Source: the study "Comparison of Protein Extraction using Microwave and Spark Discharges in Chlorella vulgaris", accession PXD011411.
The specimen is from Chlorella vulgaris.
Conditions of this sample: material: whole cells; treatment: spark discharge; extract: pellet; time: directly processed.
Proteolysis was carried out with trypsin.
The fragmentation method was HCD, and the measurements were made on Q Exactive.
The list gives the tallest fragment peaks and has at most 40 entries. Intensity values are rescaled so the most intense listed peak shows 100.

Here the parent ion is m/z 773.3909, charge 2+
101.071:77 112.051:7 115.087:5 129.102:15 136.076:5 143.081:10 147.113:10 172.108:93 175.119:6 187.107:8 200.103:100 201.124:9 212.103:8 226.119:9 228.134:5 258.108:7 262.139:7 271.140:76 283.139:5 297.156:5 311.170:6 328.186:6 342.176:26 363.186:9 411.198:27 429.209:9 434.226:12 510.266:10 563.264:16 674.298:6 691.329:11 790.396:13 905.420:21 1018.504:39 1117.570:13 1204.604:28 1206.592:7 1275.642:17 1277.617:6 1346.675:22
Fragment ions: 200.10 b_2+, 172.11 a_2+, 101.07 a_1+, 271.14 b_3+, 1018.50 y_9+, 1204.60 y_11+, 411.20 b_5-H2O+, 342.18 b_4+, 1346.68 y_13+, 905.42 y_8+, 1275.64 y_12+, 563.26 y_5+, 129.10 y_1-H2O+, 790.40 y_7+, 1117.57 y_10+, 434.23 y_4+, 691.33 y_6+, 143.08 int(AA), 147.11 y_1+, 510.27 b_6-H2O+, 429.21 b_5+, 363.19 y_3+, 187.11 int(SV), 262.14 y_2+, 258.11 int(QE), 674.30 y_6-NH3+, 328.19 int(VLD), 228.13 int(VQ), 115.09 int(AA-CO)
Likeliest peptide: (cam)-AAAASVLDVQEATDK
Certainty: moderate